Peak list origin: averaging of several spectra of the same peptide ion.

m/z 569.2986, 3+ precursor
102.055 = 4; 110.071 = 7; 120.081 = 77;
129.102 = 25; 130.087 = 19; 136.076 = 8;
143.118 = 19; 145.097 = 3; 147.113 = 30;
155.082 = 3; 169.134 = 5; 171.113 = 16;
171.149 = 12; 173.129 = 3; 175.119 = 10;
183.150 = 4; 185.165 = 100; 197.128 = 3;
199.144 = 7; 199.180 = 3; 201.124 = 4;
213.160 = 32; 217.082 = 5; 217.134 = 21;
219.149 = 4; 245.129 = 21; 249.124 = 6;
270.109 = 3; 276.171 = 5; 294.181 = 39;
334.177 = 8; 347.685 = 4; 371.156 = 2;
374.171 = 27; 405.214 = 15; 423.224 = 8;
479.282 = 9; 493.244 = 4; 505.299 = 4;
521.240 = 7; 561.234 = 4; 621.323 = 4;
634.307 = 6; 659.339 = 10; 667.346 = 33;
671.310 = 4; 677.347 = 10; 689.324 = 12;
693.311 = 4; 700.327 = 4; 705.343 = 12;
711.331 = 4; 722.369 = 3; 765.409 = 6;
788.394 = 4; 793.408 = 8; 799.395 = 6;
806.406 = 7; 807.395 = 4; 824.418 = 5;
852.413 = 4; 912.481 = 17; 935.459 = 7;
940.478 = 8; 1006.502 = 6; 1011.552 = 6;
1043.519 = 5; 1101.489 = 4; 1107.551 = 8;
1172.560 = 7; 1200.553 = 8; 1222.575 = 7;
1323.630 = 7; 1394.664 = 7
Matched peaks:
y_1 +K 147.113
y_2 +F 294.181
y_3 +E 423.224
y_5 +PF 667.346
y_5^2 334.177
y_10 1222.575
y_11 +T 1323.630
y_12 +A 1394.664
b_2 +LV 213.160
b_6 621.323
b_7 +T 722.369
b_8 +A 793.408
b_9 +F 940.478
y_1-H2O 129.102
y_1-NH3 130.087
y_2-H2O 276.171
y_3-H2O 405.214
y_12-NH3^2 689.324
y_14-NH3^2 788.394
a_2 185.165
a_8 765.409
a_9 912.481
VA-CO internal 143.118
VP-CO internal 169.134
VA internal 171.113
VV-CO internal 171.149
VP internal 197.128
VV internal 199.144
PF-CO internal 217.134
PF internal 245.129
PFE internal 374.171
PFEF internal 521.240
Imm-E 102.055
Imm-F 120.081
Potential peptides:
  LVVATDTAFVPFEFK with a sodium ion in place of a proton (+21.982 Da); the site is not settled (99%)

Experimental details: The sample was obtained from Escherichia coli. Fragmentation: HCD.